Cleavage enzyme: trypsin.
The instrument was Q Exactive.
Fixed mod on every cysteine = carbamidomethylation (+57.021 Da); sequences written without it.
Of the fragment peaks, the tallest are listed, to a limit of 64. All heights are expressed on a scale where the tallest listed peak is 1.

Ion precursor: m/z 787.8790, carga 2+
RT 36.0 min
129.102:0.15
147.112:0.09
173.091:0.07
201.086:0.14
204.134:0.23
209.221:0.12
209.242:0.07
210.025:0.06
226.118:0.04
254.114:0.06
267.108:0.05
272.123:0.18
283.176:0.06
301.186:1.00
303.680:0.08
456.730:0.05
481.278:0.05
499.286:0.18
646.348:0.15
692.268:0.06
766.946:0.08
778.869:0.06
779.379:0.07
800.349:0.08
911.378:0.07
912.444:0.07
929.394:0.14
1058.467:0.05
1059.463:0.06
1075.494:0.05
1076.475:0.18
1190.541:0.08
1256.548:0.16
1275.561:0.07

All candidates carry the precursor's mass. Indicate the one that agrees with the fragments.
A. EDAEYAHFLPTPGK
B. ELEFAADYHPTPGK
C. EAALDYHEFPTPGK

Chosen: C (EAALDYHEFPTPGK). Number of matched b and y ions: 5 for A, 5 for B and 13 for C.

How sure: firm
Peak identities: 147.112: y1, 204.134: y2, 301.186: y3, 499.286: y5, 646.348: y6, 912.444: y8, 456.730: y8²⁺, 1190.541: y10, 201.086: b2, 272.123: b3, 800.349: b7, 929.394: b8, 1076.475: b9, 129.102: y1-H2O, 283.176: y3-H2O, 481.278: y5-H2O, 254.114: b3-H2O, 911.378: b8-H2O, 1058.467: b9-H2O, 1256.548: b11-H2O, 173.091: a2, 778.869: precursor-H2O²⁺, 267.108: internal HE, 1059.463: b9-H2O iso1